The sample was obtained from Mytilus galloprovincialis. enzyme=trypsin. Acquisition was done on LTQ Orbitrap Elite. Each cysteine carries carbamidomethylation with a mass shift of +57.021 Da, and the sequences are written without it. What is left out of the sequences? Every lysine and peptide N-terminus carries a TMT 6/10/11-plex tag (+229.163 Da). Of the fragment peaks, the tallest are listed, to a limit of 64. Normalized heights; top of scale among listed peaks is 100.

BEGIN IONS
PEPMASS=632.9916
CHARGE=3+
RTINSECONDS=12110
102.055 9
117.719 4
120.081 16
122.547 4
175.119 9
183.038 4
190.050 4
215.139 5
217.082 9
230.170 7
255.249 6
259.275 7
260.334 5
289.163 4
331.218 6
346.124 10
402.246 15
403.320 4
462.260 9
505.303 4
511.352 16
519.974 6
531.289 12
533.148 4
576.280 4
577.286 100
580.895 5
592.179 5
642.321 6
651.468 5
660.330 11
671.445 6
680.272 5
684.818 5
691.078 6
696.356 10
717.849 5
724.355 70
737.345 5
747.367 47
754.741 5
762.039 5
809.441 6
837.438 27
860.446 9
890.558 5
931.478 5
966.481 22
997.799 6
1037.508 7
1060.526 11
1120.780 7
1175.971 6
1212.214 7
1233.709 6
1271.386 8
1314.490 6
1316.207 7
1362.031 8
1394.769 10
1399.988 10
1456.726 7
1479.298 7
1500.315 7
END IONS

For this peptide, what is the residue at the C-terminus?
Arginine [R].

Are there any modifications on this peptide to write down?
Negative.

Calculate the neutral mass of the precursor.
M = (m/z − 1.00728) × 3 = 1895.953 Da.

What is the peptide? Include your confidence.
TMDFLEAISEELNR, probability 0.99

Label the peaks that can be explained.
- b3, 577.286
- b4, 724.355
- y6, 747.367
- b5, 837.438
- b6, 966.481
- immonium F, 120.081
- y3, 402.246
- y4, 531.289
- y9, 1060.526
- y5, 660.330
- internal SEE, 346.124
- a4, 696.356
- b2, 462.260
- y1, 175.119
- internal SE, 217.082
- y7, 860.446
- immonium E, 102.055
- b7, 1037.508
- whole tag, 230.170
- y5-H2O, 642.321
- b1, 331.218
- a5, 809.441
- y8, 931.478
- y2, 289.163

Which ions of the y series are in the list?
y1, y2, y3, y4, y5, y6, y7, y8 and y9.